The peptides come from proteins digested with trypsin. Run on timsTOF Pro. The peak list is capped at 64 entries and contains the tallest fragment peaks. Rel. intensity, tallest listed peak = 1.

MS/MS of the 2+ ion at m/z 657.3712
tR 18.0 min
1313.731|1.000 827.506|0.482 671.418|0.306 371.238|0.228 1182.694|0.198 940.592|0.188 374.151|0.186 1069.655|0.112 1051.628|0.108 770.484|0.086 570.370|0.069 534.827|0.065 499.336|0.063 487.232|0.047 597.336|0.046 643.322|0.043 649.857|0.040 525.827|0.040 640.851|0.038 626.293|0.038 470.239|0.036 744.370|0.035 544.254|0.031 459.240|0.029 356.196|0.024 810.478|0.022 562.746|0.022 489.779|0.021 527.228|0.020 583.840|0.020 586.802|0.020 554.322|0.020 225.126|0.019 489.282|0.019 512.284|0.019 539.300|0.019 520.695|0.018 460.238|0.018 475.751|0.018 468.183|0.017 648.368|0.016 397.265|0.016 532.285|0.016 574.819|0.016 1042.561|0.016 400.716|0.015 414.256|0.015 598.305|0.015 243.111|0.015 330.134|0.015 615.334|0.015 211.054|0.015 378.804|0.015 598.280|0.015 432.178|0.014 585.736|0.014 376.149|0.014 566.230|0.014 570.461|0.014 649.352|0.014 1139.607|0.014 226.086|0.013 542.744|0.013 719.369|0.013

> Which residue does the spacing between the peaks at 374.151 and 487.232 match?
The two peaks differ by 113.081; this matches leucine or isoleucine (L/I), residue mass 113.084.

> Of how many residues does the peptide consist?
Residue count: 12.

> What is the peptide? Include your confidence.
{"MNQLGVTAKPVR": "very high"}

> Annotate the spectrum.
371.238 y3 | 374.151 b3 | 414.256 y8²⁺ | 459.240 a4 | 487.232 b4 | 499.336 y4 | 525.827 y10-H2O²⁺ | 527.228 b5-NH3 | 534.827 y10²⁺ | 544.254 b5 | 570.370 y5 | 626.293 b6-NH3 | 643.322 b6 | 648.368 precursor-H2O²⁺ | 671.418 y6 | 744.370 b7 | 770.484 y7 | 810.478 y8-NH3 | 827.506 y8 | 940.592 y9 | 1051.628 y10-NH3 | 1139.607 b11 | 1182.694 y11 | 1313.731 precursor

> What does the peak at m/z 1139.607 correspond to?
Assignment for m/z 1139.607: b11, i.e. the first 11 residues (MNQLGVTAKPV), charge 1+.

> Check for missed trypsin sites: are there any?
Count: 0.

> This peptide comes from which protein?
D-xylose 1-dehydrogenase (CCNA_03279, A0A0H3CBY5), residues 52 to 63.

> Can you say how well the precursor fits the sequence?
The calculated m/z comes out at 657.3715, for an error of -0.5 ppm.